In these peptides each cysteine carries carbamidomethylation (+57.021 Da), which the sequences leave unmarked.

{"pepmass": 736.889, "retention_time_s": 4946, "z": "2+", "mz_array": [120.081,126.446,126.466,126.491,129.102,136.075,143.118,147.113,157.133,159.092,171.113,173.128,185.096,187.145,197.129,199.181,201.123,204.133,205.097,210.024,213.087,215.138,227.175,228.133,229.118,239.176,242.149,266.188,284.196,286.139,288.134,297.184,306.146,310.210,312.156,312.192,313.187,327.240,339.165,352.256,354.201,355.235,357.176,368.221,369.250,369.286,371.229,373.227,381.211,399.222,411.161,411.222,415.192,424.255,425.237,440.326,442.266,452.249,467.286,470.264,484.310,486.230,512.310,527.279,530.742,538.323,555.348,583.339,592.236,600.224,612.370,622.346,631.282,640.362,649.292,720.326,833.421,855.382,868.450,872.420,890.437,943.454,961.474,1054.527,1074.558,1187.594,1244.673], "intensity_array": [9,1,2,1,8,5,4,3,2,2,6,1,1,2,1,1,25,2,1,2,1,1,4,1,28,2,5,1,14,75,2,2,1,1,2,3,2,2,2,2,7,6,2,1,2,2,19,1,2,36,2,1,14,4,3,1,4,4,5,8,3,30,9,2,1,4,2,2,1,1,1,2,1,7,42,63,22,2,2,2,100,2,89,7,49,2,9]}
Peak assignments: 147.113 y1 +K | 204.133 y2 +G | 415.192 y5 +N[Ammonia-loss]GG | 486.230 y6 +A | 649.292 y7 +Y | 720.326 y8 +A | 833.421 y9 +I | 890.437 y10 +G | 961.474 y11 +A | 1074.558 y12 +L | 1244.673 y14 +GL | 229.118 b2 +DL | 286.139 b3 +G | 399.222 b4 +L | 512.310 b5 +L | 583.339 b6 +A | 640.362 b7 +G | 129.102 y1-18 | 381.211 b4-18 | 622.346 b7-18 | 201.123 a2 | 371.229 a4 | 484.310 a5 | 555.348 a6 | 612.370 a7 | 143.118 int LG-28 | 171.113 int LG | 199.181 int LL-28 | 227.175 int LL | 242.149 int LAG | 284.196 int LGL | 306.146 int AYA | 313.187 int AGIA | 355.235 int GLLA | 136.075 imm. Y
First choice: DLGLLAGIAYAN[Ammonia-loss]GGGK, probability 0.70; else another sequence or form, probability 0.30
Observed mass: 1471.763 Da

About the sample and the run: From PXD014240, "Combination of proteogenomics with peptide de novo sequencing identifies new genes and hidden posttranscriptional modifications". Sample organism: Sordaria macrospora. Experimental condition: strain: R19027 (wild type); genotype: wild type; genome: PRJNA391581; material: mycelium; time: 7 days; medium: BMM liquid medium; method: trypsin digestion, pH 8. Digested with trypsin.